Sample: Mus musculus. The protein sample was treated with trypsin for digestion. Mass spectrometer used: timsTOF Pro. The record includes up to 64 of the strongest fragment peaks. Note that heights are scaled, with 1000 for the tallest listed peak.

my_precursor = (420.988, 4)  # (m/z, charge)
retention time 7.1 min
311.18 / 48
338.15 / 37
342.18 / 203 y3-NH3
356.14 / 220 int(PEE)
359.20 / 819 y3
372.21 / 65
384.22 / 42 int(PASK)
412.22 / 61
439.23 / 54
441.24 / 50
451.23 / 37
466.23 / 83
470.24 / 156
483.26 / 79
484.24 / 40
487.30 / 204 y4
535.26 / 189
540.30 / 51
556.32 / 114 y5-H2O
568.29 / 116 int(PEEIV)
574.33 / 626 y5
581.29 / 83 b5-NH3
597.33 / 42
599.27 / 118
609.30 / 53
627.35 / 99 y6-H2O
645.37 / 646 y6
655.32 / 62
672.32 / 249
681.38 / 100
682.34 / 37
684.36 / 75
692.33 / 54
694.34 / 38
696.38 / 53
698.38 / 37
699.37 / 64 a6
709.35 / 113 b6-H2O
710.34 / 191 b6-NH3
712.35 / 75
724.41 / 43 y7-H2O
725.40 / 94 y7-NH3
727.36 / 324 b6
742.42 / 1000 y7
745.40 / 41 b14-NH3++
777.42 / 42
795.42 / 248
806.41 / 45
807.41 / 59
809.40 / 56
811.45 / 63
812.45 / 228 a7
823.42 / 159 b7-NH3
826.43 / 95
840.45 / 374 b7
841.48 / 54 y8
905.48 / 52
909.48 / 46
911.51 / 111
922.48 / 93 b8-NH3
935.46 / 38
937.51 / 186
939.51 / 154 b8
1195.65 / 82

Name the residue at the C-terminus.
Arginine, R.

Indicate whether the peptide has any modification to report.
No, none.

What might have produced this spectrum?
KDKPEEIVPASKPSR - high

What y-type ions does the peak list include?
y3, y4, y5, y6, y7 and y8.

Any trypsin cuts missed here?
1, namely after K1.

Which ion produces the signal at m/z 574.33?
Peak at m/z 574.33, assigned y5: the last 5 residues (SKPSR), charge 1+.

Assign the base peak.
Ion y7 is the peak at m/z 742.42: the last 7 residues (PASKPSR), charge 1+.